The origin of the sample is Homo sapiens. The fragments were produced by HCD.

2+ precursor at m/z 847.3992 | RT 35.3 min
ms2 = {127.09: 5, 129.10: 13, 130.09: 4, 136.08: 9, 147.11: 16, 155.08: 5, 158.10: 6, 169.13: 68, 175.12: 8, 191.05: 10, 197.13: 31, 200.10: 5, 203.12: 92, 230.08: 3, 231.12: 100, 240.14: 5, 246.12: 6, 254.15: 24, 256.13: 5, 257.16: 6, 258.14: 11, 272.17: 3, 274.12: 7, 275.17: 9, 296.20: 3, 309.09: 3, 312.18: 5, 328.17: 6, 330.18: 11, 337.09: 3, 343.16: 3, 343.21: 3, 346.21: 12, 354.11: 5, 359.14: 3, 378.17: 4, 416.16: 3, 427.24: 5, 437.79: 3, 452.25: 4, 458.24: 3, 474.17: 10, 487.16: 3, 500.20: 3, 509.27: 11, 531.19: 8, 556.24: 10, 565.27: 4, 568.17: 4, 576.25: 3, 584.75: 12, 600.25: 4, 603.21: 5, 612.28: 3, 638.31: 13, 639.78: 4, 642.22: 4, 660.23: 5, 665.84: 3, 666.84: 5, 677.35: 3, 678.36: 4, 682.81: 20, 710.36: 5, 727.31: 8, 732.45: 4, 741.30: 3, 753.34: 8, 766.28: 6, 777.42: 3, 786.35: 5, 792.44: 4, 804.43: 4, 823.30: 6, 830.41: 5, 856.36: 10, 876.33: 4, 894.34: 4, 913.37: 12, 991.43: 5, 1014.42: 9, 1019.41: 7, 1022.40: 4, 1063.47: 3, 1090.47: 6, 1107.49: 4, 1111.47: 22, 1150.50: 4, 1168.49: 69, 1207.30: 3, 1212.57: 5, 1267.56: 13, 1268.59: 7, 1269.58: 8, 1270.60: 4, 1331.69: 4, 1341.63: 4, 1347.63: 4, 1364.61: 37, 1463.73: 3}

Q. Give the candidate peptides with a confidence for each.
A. MVVPVGPTC(cam)DEYAQK
Confidence in the match: almost certain

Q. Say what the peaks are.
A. 147.11 (y1), 275.17 (y2), 346.21 (y3), 509.27 (y4), 638.31 (y5), 753.34 (y6), 913.37 (y7), 1014.42 (y8), 1111.47 (y9), 556.24 (y9(2+)), 1168.49 (y10), 584.75 (y10(2+)), 1267.56 (y11), 1364.61 (y12), 682.81 (y12(2+)), 231.12 (b2), 330.18 (b3), 427.24 (b4), 129.10 (y1-H2O), 130.09 (y1-NH3), 257.16 (y2-H2O), 258.14 (y2-NH3), 312.18 (b3-H2O), 203.12 (a2), 127.09 (int GP-CO), 155.08 (int GP), 169.13 (int VP-CO), 197.13 (int VP), 200.10 (int AQ), 254.15 (int PVG), 256.13 (int GPT), 296.20 (int VVP), 359.14 (int PTC(cam)), 416.16 (int GPTC(cam)), 452.25 (int PVGPT), 474.17 (int PTC(cam)D), 568.17 (int C(cam)DEY), 603.21 (int PTC(cam)DE), 612.28 (int PVGPTC(cam)), 136.08 (imm. Y)

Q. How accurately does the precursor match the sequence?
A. Computed m/z 847.3998, giving -0.8 ppm error.

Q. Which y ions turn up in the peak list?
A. y1, y2, y3, y4, y5, y6, y7, y8, y9, y10, y11 and y12.